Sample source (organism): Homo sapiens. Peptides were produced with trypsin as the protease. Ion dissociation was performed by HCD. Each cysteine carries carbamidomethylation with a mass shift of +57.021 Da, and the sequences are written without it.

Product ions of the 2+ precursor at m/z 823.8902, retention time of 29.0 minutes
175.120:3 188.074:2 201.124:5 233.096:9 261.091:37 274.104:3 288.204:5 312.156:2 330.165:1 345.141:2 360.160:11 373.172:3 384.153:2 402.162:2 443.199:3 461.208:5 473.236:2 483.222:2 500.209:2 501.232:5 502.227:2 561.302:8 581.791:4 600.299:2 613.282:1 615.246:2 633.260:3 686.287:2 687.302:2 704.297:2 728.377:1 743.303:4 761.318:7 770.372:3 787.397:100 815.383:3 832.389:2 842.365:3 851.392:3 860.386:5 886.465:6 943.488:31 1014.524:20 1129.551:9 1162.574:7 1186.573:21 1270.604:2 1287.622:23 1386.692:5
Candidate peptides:
1) MEVTGDAGVPESGEIR (high)
Chemical formula: C67H111N19O27S
Theoretical neutral mass: 1645.7618 Da
Mass error: +2.5 ppm
Protein match: DNA fragmentation factor subunit alpha (DFFA, O00273)
Species: Homo sapiens
Order not shown by the fragments: M1-E2, P10-E11, S12-E14
Fragment matches: y(7) (787.397) | b(2) (261.091) | y(9) (943.488) | y(13) (1287.622) | y(12) (1186.573) | y(10) (1014.524) | b(3) (360.160) | a(2) (233.096) | y(11) (1129.551) | y(5) (561.302) | b(8) (761.318) | y(8) (886.465) | y(2) (288.204) | y(14) (1386.692) | int(VT) (201.124) | b(9) (860.386) | b(4) (461.208) | b(8)-H2O (743.303) | int(TGD) (274.104) | y(1) (175.120) | int(VTGD) (373.172) | b(6) (633.260) | y(7)-NH3 (770.372) | precursor-NH3++ (815.383) | b(4)-H2O (443.199) | b(7) (704.297) | b(6)-H2O (615.246) | b(7)-H2O (686.287) | int(TGDA) (345.141) | a(9) (832.389) | int(EVT-H2O) (312.156) | y(13)-NH3 (1270.604) | int(PESGEI) (613.282) | int(EVT) (330.165)